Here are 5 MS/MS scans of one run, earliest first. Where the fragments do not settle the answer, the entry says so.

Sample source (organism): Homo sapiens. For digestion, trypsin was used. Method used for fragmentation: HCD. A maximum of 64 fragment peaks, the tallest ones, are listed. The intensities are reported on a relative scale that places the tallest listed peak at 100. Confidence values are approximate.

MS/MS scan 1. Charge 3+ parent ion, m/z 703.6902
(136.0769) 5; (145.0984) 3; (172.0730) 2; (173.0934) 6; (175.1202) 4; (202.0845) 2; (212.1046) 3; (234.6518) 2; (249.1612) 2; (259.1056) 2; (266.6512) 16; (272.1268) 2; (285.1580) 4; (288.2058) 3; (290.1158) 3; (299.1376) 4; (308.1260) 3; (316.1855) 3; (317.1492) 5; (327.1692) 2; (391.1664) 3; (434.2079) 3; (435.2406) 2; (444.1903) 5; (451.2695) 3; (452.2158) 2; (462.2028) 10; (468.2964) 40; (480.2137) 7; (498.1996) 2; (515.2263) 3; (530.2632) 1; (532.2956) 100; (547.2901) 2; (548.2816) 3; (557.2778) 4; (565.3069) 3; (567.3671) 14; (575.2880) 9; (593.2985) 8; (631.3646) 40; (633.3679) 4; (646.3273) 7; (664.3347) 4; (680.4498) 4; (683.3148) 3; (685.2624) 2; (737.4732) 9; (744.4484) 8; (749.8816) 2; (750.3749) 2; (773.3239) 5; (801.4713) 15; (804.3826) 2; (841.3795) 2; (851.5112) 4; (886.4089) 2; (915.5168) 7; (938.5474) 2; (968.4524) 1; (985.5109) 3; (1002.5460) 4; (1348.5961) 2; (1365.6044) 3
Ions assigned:
m/z 532.2956: y(4)+
m/z 631.3646: y(5)+
m/z 468.2964: y(4)-CH4SO+
m/z 266.6512: y(4)++
m/z 801.4713: y(7)+
m/z 567.3671: y(5)-CH4SO+
m/z 462.2028: b(5)-H2O+
m/z 737.4732: y(7)-CH4SO+
m/z 575.2880: b(6)-H2O+
m/z 744.4484: y(6)+
m/z 593.2985: b(6)+
m/z 646.3273: b(7)-H2O+
m/z 480.2137: b(5)+
m/z 915.5168: y(8)+
m/z 173.0934: b(2)+
m/z 136.0769: imm(Y)
m/z 317.1492: b(4)+
m/z 299.1376: b(4)-H2O+
m/z 851.5112: y(8)-CH4SO+
m/z 175.1202: y(1)+
m/z 664.3347: b(7)+
m/z 285.1580: int NGL
m/z 1002.5460: y(9)+
m/z 680.4498: y(6)-CH4SO+
m/z 145.0984: a(2)+
m/z 316.1855: y(5)++
m/z 1365.6044: b(15)+
m/z 212.1046: b(3)-H2O+
m/z 308.1260: int GSY
m/z 290.1158: int GSY-H2O
m/z 288.2058: y(2)+
m/z 750.3749: y(15)-NH3++
m/z 938.5474: y(9)-CH4SO+
m/z 452.2158: a(5)+
m/z 749.8816: y(15)-H2O++
m/z 172.0730: int NG
m/z 435.2406: y(3)+
m/z 1348.5961: b(15)-NH3+
m/z 259.1056: int GNS
m/z 234.6518: y(4)-CH4SO++
m/z 202.0845: int NS
Likeliest peptide: ATGSYIAGTNGNSNGLVPM[+15.9949]LR
Chance of being right: 0.99

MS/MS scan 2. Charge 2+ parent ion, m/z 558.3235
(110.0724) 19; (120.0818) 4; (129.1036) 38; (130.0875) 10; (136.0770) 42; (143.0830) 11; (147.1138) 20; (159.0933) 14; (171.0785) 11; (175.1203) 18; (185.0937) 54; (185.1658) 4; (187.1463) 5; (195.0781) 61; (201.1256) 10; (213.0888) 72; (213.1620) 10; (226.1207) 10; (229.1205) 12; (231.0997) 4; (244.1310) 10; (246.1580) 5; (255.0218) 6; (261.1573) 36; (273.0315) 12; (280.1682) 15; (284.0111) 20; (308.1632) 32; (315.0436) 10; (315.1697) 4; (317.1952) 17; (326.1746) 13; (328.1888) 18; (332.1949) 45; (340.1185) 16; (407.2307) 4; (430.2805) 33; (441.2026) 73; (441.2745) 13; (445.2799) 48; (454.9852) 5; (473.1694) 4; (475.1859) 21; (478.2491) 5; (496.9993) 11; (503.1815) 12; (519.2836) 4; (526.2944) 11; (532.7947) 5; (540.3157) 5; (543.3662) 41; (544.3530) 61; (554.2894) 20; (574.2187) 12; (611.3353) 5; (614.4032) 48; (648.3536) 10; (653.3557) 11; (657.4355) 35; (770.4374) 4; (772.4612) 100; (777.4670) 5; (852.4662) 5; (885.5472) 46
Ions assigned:
m/z 772.4612: y(7)+
m/z 441.2026: b(4)-H2O+
m/z 213.0888: b(2)-H2O+
m/z 544.3530: y(5)+
m/z 445.2799: y(4)+
m/z 885.5472: y(8)+
m/z 332.1949: y(3)+
m/z 129.1036: y(1)-H2O+
m/z 261.1573: y(2)+
m/z 657.4355: y(6)+
m/z 147.1138: y(1)+
m/z 554.2894: b(5)-H2O+
m/z 328.1888: int DIV
m/z 326.1746: b(3)-H2O+
m/z 441.2745: int LDIV
m/z 229.1205: int LD
m/z 653.3557: b(6)-H2O+
m/z 244.1310: y(2)-NH3+
m/z 201.1256: int LD-CO
m/z 130.0875: y(1)-NH3+
m/z 213.1620: int IV
m/z 315.1697: y(3)-NH3+
m/z 231.0997: b(2)+
m/z 185.1658: int IV-CO
Likeliest peptide: [+42.0106]-STLDIVLANK
Chance of being right: 0.99

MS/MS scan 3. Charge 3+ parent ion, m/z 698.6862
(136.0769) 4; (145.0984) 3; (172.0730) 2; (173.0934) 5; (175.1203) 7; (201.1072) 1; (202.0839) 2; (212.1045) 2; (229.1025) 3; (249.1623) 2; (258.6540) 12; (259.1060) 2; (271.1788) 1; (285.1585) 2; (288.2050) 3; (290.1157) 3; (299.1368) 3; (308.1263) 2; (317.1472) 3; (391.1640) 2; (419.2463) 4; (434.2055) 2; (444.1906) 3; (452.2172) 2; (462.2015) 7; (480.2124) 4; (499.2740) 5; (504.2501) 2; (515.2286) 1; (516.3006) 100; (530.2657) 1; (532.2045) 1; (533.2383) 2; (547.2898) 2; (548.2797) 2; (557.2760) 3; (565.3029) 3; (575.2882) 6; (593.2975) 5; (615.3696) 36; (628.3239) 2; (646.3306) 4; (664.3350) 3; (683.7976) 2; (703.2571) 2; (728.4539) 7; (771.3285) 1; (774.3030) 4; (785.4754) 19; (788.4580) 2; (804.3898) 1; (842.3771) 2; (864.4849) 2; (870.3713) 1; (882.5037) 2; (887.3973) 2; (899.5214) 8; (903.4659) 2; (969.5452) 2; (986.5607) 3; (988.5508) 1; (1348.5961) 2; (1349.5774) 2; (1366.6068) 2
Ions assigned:
m/z 516.3006: y(4)+
m/z 615.3696: y(5)+
m/z 785.4754: y(7)+
m/z 258.6540: y(4)++
m/z 899.5214: y(8)+
m/z 728.4539: y(6)+
m/z 175.1203: y(1)+
m/z 462.2015: b(5)-H2O+
m/z 575.2882: b(6)-H2O+
m/z 499.2740: y(4)-NH3+
m/z 593.2975: b(6)+
m/z 173.0934: b(2)+
m/z 646.3306: b(7)-H2O+
m/z 136.0769: imm(Y)
m/z 480.2124: b(5)+
m/z 419.2463: y(3)+
m/z 565.3029: a(6)+
m/z 317.1472: b(4)+
m/z 986.5607: y(9)+
m/z 299.1368: b(4)-H2O+
m/z 145.0984: a(2)+
m/z 290.1157: int GSY-H2O
m/z 288.2050: y(2)+
m/z 664.3350: b(7)+
m/z 229.1025: int PM
m/z 1366.6068: b(15)+
m/z 212.1045: b(3)-H2O+
m/z 308.1263: int GSY
m/z 452.2172: a(5)+
m/z 259.1060: int GNS
m/z 1349.5774: b(15)-NH3+
m/z 285.1585: int NGL
m/z 202.0839: int NS
m/z 172.0730: int GN
m/z 1348.5961: b(15)-H2O+
m/z 201.1072: int PM-CO
m/z 271.1788: y(2)-NH3+
m/z 804.3898: b(9)-H2O+
Likeliest peptide: ATGSYIAGTN[+0.9840]GNSNGLVPMLR
Chance of being right: 0.85
Could also be: ATGSYIAGTNGN[+0.9840]SNGLVPMLR, 0.15
Same sequence; the site is what is uncertain.

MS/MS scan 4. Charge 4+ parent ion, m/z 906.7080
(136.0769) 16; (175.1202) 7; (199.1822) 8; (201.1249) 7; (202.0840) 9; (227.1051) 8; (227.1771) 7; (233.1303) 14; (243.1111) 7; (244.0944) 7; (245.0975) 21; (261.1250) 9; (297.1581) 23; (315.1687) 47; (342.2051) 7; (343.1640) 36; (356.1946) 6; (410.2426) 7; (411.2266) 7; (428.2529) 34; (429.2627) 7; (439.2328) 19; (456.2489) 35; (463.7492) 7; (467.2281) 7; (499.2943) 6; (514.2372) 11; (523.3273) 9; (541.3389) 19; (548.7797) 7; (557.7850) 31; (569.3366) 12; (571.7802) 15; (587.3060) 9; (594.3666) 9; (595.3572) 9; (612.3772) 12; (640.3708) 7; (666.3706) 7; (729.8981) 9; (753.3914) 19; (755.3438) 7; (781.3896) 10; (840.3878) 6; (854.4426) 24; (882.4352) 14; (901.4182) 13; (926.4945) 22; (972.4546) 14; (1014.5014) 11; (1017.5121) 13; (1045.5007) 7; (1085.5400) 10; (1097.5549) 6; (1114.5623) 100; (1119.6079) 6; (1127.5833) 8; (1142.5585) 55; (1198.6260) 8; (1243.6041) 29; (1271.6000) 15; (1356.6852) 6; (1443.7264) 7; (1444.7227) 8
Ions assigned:
m/z 1114.5623: y(9)+
m/z 1142.5585: y(20)++
m/z 315.1687: int SNI
m/z 557.7850: y(9)++
m/z 1243.6041: y(10)+
m/z 854.4426: y(7)+
m/z 297.1581: int SNI-H2O
m/z 439.2328: y(3)+
m/z 753.3914: y(6)+
m/z 136.0769: imm(Y)
m/z 901.4182: y(15)++
m/z 1017.5121: y(8)+
m/z 1444.7227: y(12)+ M+1
m/z 1443.7264: y(12)+
m/z 548.7797: y(9)-H2O++
m/z 666.3706: y(5)+
m/z 175.1202: y(1)+
m/z 1356.6852: y(11)+
Likeliest peptide: [+43.0058]-NSLLIAPMPTASTAQILGNN[+0.9840]ESIEPYTSNIYTR
Chance of being right: 0.35
Could also be: [+43.0058]-NSLLIAPMPTASTAQILGN[+0.9840]NESIEPYTSNIYTR, 0.35; [+43.0058]-NSLLIAPMPTASTAQ[+0.9840]ILGNNESIEPYTSNIYTR, 0.10; [+43.0058]-N[+0.9840]SLLIAPMPTASTAQILGNNESIEPYTSNIYTR, 0.10
Same sequence; the site is what is uncertain.

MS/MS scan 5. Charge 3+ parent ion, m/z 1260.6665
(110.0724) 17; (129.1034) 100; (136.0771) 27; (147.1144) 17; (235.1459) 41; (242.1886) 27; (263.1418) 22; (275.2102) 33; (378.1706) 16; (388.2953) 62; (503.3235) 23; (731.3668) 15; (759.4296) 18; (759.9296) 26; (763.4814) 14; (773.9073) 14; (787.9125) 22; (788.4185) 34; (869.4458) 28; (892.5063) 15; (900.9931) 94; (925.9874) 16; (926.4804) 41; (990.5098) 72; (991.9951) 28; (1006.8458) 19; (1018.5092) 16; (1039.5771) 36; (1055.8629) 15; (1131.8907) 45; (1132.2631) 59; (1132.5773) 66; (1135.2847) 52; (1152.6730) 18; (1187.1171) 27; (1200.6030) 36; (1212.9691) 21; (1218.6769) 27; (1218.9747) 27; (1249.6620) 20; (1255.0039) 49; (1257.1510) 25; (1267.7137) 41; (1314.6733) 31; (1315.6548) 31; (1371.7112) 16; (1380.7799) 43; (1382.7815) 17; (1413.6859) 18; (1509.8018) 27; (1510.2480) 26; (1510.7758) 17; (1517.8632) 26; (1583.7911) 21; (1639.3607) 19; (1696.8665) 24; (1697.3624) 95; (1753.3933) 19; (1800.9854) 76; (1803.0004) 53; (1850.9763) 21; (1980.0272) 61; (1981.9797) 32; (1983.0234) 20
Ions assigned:
m/z 129.1034: y(1)-H2O+
m/z 900.9931: y(14)++
m/z 1800.9854: y(14)+
m/z 990.5098: b(18)++
m/z 388.2953: y(3)+
m/z 1980.0272: b(18)+
m/z 1255.0039: prec-NH3+++
m/z 1380.7799: y(11)+
m/z 235.1459: a(2)+
m/z 1267.7137: y(10)+
m/z 1200.6030: b(21)++
m/z 1039.5771: y(8)+
m/z 788.4185: b(15)++ M+1
m/z 275.2102: y(2)+
m/z 1314.6733: b(23)++
m/z 869.4458: b(16)++
m/z 242.1886: int LK
m/z 136.0771: imm(Y)
m/z 1517.8632: y(12)+
m/z 759.9296: y(12)++ M+1
m/z 1257.1510: b(22)++
m/z 1696.8665: b(29)++
m/z 503.3235: y(4)+
m/z 787.9125: b(15)++
m/z 263.1418: b(2)+
m/z 1850.9763: b(17)+
m/z 1753.3933: b(30)++
m/z 1639.3607: b(28)++
m/z 1152.6730: y(9)+
m/z 759.4296: y(12)++
m/z 147.1144: y(1)+
m/z 110.0724: imm(H)
m/z 1018.5092: b(9)+
m/z 925.9874: b(17)++
m/z 378.1706: b(3)+
m/z 892.5063: y(7)+
m/z 731.3668: b(14)++
m/z 763.4814: y(6)+
Likeliest peptide: YVDQGGNKRPGAFAIYLEPWHLDIFEFLDLKK
Chance of being right: 0.99